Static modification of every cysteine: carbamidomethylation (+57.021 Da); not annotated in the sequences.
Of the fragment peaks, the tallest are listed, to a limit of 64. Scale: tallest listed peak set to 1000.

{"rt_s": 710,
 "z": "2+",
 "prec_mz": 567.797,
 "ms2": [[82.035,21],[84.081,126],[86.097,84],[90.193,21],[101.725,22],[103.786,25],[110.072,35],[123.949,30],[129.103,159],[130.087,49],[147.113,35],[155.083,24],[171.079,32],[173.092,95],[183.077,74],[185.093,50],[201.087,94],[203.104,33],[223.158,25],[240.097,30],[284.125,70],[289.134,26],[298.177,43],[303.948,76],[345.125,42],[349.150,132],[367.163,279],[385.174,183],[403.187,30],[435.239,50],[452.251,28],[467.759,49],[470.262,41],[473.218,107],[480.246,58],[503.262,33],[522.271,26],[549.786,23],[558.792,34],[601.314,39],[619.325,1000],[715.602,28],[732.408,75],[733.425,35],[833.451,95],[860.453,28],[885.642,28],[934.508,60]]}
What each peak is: 147.113: y1 | 435.239: y3 | 522.271: y4 | 619.325: y5 | 732.408: y6 | 833.451: y7 | 934.508: y8 | 467.759: y8^2+ | 201.087: b2 | 403.187: b4 | 129.103: y1-H2O | 130.087: y1-NH3 | 601.314: y5-H2O | 183.077: b2-H2O | 284.125: b3-H2O | 385.174: b4-H2O | 173.092: a2 | 558.792: prec-H2O^2+ | 185.093: internal PS | 203.104: internal TT | 289.134: internal CK | 298.177: internal IPS | 345.125: internal PSC | 473.218: internal PSCK | 84.081: imm(K-NH3) | 86.097: imm(L/I)
Best candidate: EATTIPSCKK
Estimated confidence: firm, 99%
Other candidates: none in contention
Monoisotopic mass: 1133.5751 Da | Bond coverage: 7 of 9 | Protein's organism: Mus musculus | Observed mass: 1133.579 Da | Order not fixed by the main ion series: E1-A2, C8-K9

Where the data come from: The origin of the sample is Mus musculus. The study examines brain proteome changes in a creatine transporter (Slc6a8) knockout mouse model of creatine transporter deficiency and the effect of intranasal dodecyl creatine ester treatment. Label-free proteomics was done on cortex, hippocampus, cerebellum, brain stem and muscle from wild-type, vehicle-treated knockout and treated knockout mice (8 per group). This run set holds vehicle-treated knockout and wild-type mice. The protease here was trypsin. Spectra from Q Exactive HF, fragmentation method HCD.